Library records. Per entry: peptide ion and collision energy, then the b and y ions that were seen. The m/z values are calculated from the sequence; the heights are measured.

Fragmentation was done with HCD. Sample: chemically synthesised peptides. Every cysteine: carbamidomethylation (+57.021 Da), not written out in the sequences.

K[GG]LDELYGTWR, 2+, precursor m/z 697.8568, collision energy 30
175.119/700 (y1+),356.229/1500 (b2+),361.198/600 (y2+),462.246/400 (y3+),471.256/1000 (b3+),519.267/2900 (y4+),600.299/600 (b4+),682.331/3999 (y5+),
713.383/800 (b5+),795.415/2300 (y6+),876.446/600 (b6+),924.457/2500 (y7+),1034.515/100 (b8+),1039.484/9999 (y8+),1152.568/2600 (y9+),1220.595/100 (b9+)

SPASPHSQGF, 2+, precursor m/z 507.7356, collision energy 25
166.086/1400 (y1+),185.092/4299 (b2+),223.108/1500 (y2+),256.129/3100 (b3+),343.161/1999 (b4+),351.166/300 (y3+),396.685/1600 (b8++),415.693/1000 (y8++),
425.196/1800 (b9++),438.198/600 (y4+),464.220/9999 (y9++),575.257/1300 (y5+),577.273/900 (b6+),664.305/300 (b7+),672.310/5400 (y6+),759.342/4699 (y7+),
792.363/1100 (b8+),830.379/7597 (y8+),849.385/1000 (b9+),927.432/500 (y9+)

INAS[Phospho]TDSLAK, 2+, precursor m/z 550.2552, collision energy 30
147.113/4699 (y1+),218.150/2099 (y2+),228.134/9999 (b2+),299.171/1300 (b3+),331.234/800 (y3+),418.266/2099 (y4+),493.713/3000 (y9++),533.293/1899 (y5+),
634.341/3601 (y6+),801.339/2600 (y7+),872.376/3899 (y8+),882.360/1899 (b8+),986.419/5097 (y9+)

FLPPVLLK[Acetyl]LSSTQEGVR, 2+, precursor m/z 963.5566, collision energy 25
261.160/100 (b2+),667.418/200 (b6+),776.390/200 (y7+),780.502/200 (b7+),833.480/9999 (y15++),863.422/400 (y8+),950.607/100 (b8+),976.506/300 (y9+),
1063.691/100 (b9+),1146.611/300 (y10+),1259.695/300 (y11+),1372.779/100 (y12+),1568.901/200 (y14+),1665.953/100 (y15+)

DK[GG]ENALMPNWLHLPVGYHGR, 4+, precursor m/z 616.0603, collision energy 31
175.119/100 (y1+),232.140/100 (y2+),295.146/100 (y5++),336.651/200 (b5++),358.172/300 (b2+),369.199/300 (y3+),393.206/1400 (y7++),449.748/200 (y8++),
487.215/400 (b3+),515.941/2199 (y13+++),518.278/600 (y9++),532.263/100 (y4+),559.612/400 (b13+++),574.820/300 (y10++),589.284/900 (y5+),601.258/300 (b4+),
667.859/700 (y11++),672.295/2700 (b5+),688.353/400 (y6+),698.347/200 (b17+++),724.881/800 (y12++),773.407/9999 (y13++),785.405/6699 (y7+),838.914/2300 (b13++),
895.470/400 (y15++),898.489/1000 (y8+),916.419/600 (b7+),930.988/100 (y16++),1035.548/1000 (y9+),1148.632/300 (y10+)

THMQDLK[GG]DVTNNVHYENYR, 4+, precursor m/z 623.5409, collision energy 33
175.119/1200 (y1+),239.114/6601 (b2+),338.182/300 (y2+),370.154/2600 (b3+),441.199/2900 (y6++),452.225/1600 (y3+),484.735/400 (b7++),490.733/600 (y7++),
498.213/1300 (b4+),542.248/300 (b8++),547.754/800 (y8++),581.268/2900 (y4+),583.278/600 (b14+++),589.280/1300 (y13+++),591.782/400 (b9++),604.776/2300 (y9++),
613.240/6201 (b5+),642.306/500 (b10++),655.300/7597 (y10++),699.328/700 (b11++),704.834/3798 (y11++),726.324/4099 (b6+),744.331/8197 (y5+),756.349/400 (b12++),
762.347/9999 (y12++),881.390/9701 (y6+),883.416/1999 (y13++),980.458/1600 (y7+),1208.544/900 (y9+),1309.592/800 (y10+)

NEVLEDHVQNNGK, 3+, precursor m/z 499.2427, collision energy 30
147.113/1000 (y1+),204.134/800 (y2+),244.093/2700 (b2+),318.177/200 (y3+),343.161/800 (b3+),398.707/1400 (y7++),432.220/800 (y4+),456.220/2400 (y8++),
520.741/2900 (y9++),560.279/1200 (y5+),577.283/9999 (y10++),626.818/5200 (y11++),659.347/1500 (y6+),691.339/700 (y12++),796.406/700 (y7+),911.433/700 (y8+),
1040.476/800 (y9+)

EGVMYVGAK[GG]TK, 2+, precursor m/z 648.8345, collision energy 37
147.113/400 (y1+),187.071/6098 (b2+),248.160/1100 (y2+),286.140/5000 (b3+),417.180/400 (b4+),490.298/3401 (y3+),561.336/1999 (y4+),580.244/200 (b5+),
618.357/9999 (y5+),717.425/6899 (y6+),880.489/5000 (y7+),1011.529/2800 (y8+)

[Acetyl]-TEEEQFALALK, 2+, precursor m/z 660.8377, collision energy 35
147.113/9599 (y1+),260.197/7499 (y2+),273.108/1000 (b2+),331.234/9999 (y3+),402.151/4299 (b3+),444.318/6498 (y4+),460.266/300 (y8++),515.355/6201 (y5+),
531.193/2900 (b4+),589.309/800 (y10++),659.252/1500 (b5+),662.424/7001 (y6+),790.482/3300 (y7+),806.320/1800 (b6+),877.357/600 (b7+),919.525/4199 (y8+),
1048.567/2600 (y9+),1177.610/600 (y10+)

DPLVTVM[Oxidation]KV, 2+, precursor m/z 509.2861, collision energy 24
118.086/500 (y1+),213.087/1899 (b2+),246.181/900 (y2+),326.171/6801 (b3+),393.217/1000 (y3+),403.246/500 (y7++),425.239/3601 (b4+),450.747/800 (b8++),
451.773/1999 (y8++),492.285/1400 (y4+),526.287/800 (b5+),593.333/9999 (y5+),625.356/200 (b6+),692.401/6000 (y6+),772.391/800 (b7+),805.485/2300 (y7+),
900.486/600 (b8+)

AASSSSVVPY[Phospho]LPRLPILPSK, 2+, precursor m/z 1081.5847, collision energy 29
147.113/100 (y1+),234.145/100 (y2+),317.146/100 (b4+),331.198/3200 (y3+),404.178/200 (b5+),444.282/800 (y4+),491.210/500 (b6+),590.278/1400 (b7+),
654.419/700 (y6+),689.346/1400 (b8+),737.415/1800 (y12++),767.503/100 (y7+),786.949/1200 (y13++),836.484/100 (y14++),880.000/300 (y15++),923.516/100 (y16++),
1010.548/300 (y18++),1020.656/1800 (y9+),1133.740/400 (y10+),1142.513/300 (b11+),1473.823/9999 (y12+),1508.751/300 (b14+),1572.891/2199 (y13+),1671.960/300 (y14+),
1718.888/300 (b16+),1758.992/100 (y15+),1831.972/700 (b17+)